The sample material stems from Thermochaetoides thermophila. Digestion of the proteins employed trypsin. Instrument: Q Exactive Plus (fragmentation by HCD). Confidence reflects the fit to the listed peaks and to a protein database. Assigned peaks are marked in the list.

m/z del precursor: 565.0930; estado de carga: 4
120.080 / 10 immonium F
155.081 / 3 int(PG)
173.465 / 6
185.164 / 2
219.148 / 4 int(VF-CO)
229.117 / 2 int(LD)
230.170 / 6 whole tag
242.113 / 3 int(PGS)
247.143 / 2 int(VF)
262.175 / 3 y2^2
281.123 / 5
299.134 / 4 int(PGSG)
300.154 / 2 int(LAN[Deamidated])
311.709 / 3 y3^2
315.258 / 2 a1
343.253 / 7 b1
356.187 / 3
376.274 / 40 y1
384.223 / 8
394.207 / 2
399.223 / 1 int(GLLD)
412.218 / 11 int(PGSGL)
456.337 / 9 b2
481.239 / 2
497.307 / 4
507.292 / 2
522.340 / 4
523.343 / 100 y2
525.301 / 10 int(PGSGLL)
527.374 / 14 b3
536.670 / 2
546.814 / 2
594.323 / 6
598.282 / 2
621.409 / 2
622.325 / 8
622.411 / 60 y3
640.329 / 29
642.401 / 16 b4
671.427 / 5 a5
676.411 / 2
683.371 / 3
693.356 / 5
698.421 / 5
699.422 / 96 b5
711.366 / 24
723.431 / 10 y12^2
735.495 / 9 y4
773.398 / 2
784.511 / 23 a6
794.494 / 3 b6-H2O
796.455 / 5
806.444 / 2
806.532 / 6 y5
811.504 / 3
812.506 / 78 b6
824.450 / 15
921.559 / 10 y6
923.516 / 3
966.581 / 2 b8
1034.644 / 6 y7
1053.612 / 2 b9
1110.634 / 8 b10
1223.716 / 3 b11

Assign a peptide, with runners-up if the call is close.
[TMT6plex]-LLAN[Deamidated]GLPGSGLLDAIVFK[TMT6plex] - very strong, 99%